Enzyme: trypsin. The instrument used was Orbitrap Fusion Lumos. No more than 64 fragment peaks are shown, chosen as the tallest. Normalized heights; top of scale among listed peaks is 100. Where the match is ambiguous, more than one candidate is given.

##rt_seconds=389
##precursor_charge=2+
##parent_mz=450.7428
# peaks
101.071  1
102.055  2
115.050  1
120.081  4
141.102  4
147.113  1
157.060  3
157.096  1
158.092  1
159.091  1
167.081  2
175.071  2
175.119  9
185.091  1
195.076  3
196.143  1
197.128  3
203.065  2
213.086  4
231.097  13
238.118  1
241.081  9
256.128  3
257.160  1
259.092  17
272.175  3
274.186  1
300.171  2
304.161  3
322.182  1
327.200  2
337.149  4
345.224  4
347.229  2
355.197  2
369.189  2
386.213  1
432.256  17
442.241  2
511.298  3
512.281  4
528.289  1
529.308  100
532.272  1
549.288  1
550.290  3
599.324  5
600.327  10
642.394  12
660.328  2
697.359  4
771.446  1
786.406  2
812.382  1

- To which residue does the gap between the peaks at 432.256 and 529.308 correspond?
  The gap amounts to 97.052; the matching residue is proline (P) at residue mass 97.053.

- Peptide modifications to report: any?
  No modifications to list.

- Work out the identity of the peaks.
  175.119: y1 +R
274.186: y2 +V
345.224: y3 +A
432.256: y4 +S
529.308: y5 +P
642.394: y6 +L
259.092: b2 +EE
158.092: y1-NH3
257.160: y2-NH3
511.298: y5-H2O
512.281: y5-NH3
241.081: b2-H2O
102.055: a1
231.097: a2
157.096: internal PS-CO
167.081: internal PS-H2O
185.091: internal PS
238.118: internal PSA-H2O
256.128: internal PSA
355.197: internal PSAV

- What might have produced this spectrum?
  EELPSAVR (99%)

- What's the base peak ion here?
  That peak, m/z 529.308, is y5: the last 5 residues (PSAVR), charge 1+.